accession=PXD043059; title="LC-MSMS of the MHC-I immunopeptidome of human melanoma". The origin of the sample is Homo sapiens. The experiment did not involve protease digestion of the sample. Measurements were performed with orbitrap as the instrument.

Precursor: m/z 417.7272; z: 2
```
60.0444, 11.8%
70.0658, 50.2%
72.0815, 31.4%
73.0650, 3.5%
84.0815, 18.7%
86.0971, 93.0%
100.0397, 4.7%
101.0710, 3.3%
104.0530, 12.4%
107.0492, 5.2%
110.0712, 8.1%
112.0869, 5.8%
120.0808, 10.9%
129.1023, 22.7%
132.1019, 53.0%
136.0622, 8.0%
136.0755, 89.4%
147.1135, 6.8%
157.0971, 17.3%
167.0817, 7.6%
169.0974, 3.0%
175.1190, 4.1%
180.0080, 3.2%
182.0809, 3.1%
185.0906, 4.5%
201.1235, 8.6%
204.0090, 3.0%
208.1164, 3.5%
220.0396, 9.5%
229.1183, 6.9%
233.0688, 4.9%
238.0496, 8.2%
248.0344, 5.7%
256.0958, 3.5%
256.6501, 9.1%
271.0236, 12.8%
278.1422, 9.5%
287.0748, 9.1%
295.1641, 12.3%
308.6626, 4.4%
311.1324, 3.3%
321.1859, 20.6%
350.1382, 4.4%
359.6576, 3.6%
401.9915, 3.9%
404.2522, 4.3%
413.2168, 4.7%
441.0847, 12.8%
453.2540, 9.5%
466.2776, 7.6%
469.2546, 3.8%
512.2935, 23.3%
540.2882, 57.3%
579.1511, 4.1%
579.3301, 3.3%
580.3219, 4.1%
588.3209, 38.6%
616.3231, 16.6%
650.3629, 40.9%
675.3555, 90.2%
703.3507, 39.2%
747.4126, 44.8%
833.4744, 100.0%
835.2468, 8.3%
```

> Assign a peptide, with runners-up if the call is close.
SPARGAYL (confidence 0.99)

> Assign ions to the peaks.
132.1019 [y1], 295.1641 [y2], 579.3301 [y5], 650.3629 [y6], 747.4126 [y7], 185.0906 [b2], 469.2546 [b5], 540.2882 [b6], 703.3507 [b7], 167.0817 [b2-H2O], 60.0444 [a1], 157.0971 [a2], 512.2935 [a6], 675.3555 [a7], 169.0974 [internal PA], 453.2540 [internal PARGA], 616.3231 [internal PARGAY], 70.0658 [imm(P)], 86.0971 [imm(L/I)], 112.0869 [imm(R-NH3)], 136.0755 [imm(Y)]

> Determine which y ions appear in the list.
y1, y2, y5, y6 and y7.

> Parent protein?
Rho GTPase-activating protein SYDE1 (SYDE1, Q6ZW31), residues 66 to 73.